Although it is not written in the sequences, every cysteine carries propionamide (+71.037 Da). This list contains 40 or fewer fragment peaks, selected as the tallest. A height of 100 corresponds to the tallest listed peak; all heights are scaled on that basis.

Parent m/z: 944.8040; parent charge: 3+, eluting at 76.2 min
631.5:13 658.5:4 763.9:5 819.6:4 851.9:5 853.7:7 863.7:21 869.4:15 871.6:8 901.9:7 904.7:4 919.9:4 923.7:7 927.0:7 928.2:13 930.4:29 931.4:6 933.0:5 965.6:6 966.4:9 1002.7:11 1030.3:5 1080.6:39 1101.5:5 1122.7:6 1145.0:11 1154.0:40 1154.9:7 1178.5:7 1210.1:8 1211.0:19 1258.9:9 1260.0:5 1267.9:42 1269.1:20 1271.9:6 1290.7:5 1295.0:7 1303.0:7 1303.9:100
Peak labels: y6 = 631.5, y15^2 = 851.9, y17^2 +GV = 930.4, y18^2 +A = 965.6, y21^2 +M(ox)TQ = 1154.0, y22^2 +L = 1210.1, y23^2 +D = 1267.9, y24^3 +A = 869.4, b20^2 = 1101.5, y21-H2O^2 or y21-NH3^2 = 1145.0, y23-H2O^2 or y23-NH3^2 = 1258.9
Peptide matches:
1. NIADLM(ox)TQAGVEELESENKIPATQKS (high)
Modifications: oxidation on M6; Molecular formula: C118H198N32O46S; Theoretical neutral mass: 2831.3859 Da; Precursor error: +1.5 ppm; Matched intensity: 34%; Cleavages seen: 8 of 25; Protein match: Heat shock factor-binding protein 1 (HSBP1, O75506); Residues: 51-76; Residues the ladder does not order: N1-I2, M6-Q8, G10-V11, E12-I20, P21-S26

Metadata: Taxonomy: Homo sapiens. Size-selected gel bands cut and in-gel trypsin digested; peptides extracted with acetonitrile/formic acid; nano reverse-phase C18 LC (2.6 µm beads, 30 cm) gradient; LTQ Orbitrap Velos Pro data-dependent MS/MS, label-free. Conditions of this sample: material: neurons. Cleavage enzyme: trypsin. Instrument and fragmentation method: LTQ Orbitrap Velos, CID. Fragment masses are of low resolution, good to about 0.5 m/z.